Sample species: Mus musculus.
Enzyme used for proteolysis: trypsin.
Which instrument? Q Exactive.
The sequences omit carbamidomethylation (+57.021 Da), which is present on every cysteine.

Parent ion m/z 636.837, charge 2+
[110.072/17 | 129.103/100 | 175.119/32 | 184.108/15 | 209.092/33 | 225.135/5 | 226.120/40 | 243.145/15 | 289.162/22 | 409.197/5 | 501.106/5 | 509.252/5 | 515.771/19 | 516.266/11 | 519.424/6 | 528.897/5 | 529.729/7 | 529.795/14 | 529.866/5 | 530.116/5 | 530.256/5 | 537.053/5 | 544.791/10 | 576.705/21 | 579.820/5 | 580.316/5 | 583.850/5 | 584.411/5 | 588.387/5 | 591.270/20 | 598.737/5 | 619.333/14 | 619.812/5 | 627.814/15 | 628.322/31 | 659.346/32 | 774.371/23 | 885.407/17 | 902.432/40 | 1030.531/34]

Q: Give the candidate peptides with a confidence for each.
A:
1. NKKQDGAIENR 99%

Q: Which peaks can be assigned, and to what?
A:
y1 175.119
b2-H2O 225.135
b2-NH3 226.120
b2 243.145
y2 289.162
y9++ 515.771
y10++ 579.820
p-NH3++ 628.322
y6 659.346
y7 774.371
y8-NH3 885.407
y8 902.432
y9 1030.531

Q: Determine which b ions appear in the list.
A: b2.